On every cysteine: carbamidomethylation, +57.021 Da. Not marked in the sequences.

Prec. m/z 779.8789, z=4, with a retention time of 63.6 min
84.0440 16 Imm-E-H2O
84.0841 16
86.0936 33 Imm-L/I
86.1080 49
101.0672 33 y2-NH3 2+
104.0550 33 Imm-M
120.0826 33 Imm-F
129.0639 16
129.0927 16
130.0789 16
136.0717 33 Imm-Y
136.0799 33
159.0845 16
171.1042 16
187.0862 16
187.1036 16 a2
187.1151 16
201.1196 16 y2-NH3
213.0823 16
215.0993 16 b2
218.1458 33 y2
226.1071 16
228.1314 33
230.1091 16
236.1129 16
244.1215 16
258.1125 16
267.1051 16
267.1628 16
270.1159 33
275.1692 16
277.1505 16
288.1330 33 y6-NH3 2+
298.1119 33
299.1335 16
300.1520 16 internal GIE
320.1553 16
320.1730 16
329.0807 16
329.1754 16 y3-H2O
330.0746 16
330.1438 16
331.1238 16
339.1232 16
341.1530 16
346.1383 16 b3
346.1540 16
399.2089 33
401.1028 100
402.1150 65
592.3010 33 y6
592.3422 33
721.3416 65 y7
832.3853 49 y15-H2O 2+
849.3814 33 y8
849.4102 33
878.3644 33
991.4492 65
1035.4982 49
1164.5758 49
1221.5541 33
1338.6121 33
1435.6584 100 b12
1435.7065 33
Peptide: VDMVIFRENSEDIYAGIEWQEGSTEAK - 0.90
Molecular formula: C136H206N34O48S | Mass error: +13.5 ppm | Explained intensity: 34% | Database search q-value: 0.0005

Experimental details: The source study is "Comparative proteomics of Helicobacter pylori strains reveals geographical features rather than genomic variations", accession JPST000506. The sample: organism: Helicobacter pylori. Proteolysis was carried out with trypsin.